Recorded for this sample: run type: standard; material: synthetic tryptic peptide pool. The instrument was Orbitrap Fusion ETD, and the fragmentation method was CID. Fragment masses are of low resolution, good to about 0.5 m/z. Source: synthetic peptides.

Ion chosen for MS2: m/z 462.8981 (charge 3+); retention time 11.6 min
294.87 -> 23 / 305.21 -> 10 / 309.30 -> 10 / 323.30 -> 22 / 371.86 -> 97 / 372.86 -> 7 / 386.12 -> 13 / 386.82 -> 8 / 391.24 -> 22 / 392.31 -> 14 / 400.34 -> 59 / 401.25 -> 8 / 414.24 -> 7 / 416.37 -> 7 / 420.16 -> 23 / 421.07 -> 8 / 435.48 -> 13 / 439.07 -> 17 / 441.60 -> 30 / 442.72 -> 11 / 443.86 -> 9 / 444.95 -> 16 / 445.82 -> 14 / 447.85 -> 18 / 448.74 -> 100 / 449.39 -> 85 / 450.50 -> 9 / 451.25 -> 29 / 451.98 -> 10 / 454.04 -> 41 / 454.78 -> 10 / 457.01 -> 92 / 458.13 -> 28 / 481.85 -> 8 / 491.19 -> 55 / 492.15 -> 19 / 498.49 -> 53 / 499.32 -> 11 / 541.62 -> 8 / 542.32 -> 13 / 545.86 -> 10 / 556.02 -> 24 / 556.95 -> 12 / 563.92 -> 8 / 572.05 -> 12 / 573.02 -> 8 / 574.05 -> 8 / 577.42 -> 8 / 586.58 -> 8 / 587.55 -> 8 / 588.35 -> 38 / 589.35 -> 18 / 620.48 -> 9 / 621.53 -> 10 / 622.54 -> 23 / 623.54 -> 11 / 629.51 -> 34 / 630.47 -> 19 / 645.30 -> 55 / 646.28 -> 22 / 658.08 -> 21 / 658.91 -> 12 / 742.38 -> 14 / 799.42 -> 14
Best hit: PQHGAPGPGPADASK (prob. 99%)
Mass error: +2.7 ppm
Bond coverage: 2 of 14
Neutral mass: 1385.672 Da
Order not shown by the fragments: P1-D12, S14-K15
Peak assignments: 294.87 b6(2+) or y6(2+); 305.21 y3; 323.30 y7(2+) or b7(2+); 371.86 y8(2+) or b8(2+); 400.34 y9(2+) or b9(2+); 420.16 y4 or b4; 448.74 y10(2+) or b10(2+); 457.01 parent-H2O(3+); 491.19 y5 or b5; 577.42 b13(2+); 588.35 y6 or b6; 742.38 y8 or b8; 799.42 y9 or b9